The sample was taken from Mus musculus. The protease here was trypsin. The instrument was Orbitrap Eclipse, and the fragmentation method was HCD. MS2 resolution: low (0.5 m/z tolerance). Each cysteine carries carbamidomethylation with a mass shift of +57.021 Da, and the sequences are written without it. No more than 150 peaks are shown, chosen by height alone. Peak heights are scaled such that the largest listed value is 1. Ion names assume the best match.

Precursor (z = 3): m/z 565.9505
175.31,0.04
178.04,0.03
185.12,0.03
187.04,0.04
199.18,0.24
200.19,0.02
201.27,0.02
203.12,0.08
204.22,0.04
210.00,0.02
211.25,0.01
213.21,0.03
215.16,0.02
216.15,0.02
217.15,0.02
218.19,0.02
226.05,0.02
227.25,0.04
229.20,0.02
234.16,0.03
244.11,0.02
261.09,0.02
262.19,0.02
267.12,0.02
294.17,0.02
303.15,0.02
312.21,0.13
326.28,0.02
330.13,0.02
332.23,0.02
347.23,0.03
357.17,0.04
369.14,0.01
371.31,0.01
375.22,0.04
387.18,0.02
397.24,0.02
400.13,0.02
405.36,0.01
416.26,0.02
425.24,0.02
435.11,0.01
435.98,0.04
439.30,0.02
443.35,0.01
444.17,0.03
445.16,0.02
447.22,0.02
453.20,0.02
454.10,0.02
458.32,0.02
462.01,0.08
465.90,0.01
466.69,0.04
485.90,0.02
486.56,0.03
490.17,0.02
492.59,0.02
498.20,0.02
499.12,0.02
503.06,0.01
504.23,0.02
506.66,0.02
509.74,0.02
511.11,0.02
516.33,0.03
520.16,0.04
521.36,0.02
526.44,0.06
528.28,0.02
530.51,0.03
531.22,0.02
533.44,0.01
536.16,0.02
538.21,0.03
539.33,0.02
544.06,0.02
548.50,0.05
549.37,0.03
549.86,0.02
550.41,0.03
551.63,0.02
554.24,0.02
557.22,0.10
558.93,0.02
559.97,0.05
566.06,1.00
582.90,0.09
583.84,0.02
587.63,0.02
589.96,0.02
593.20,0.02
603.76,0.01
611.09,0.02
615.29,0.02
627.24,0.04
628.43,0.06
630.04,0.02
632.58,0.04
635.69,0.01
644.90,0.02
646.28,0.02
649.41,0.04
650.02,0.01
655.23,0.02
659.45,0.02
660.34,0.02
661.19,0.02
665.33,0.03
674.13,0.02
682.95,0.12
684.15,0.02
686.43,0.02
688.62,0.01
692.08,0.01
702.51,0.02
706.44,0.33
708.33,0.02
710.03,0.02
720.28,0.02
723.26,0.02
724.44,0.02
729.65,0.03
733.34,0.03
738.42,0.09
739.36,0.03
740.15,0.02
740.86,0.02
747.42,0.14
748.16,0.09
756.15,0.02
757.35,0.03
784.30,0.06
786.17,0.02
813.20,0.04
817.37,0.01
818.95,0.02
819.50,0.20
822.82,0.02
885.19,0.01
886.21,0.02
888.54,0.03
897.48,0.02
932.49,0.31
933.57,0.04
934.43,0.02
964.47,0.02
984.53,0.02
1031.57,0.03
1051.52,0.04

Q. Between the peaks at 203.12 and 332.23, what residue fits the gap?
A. The spacing of 129.11 matches glutamate (E), whose residue mass is 129.04.

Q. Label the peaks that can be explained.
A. 262.19 y_2+ +DK; 375.22 y_3+ +L; 490.17 y_4+ +D; 627.24 y_5+ +H; 964.47 y_8+ +SHI; 1051.52 y_9+ +S; 582.90 y_10++ +L; 632.58 y_11++ +V; 682.95 y_12++ +T; 747.42 y_13++ +E; 813.20 y_14++ +M; 203.12 b_2+ +AM; 332.23 b_3+ +E; 819.50 b_8+; 357.17 y_3-H2O+; 185.12 b_2-H2O+; 559.97 parent-H2O+++

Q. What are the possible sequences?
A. AMETVLSSHIHDLDK (firm, 99%)

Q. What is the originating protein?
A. Maestro heat-like repeat-containing protein family member 1 (Mroh1, E0CZ22), residues 68 to 82.

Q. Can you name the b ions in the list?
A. b2, b3 and b8.

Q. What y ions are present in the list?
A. y2, y3, y4, y5, y8, y9, y10, y11, y12, y13 and y14.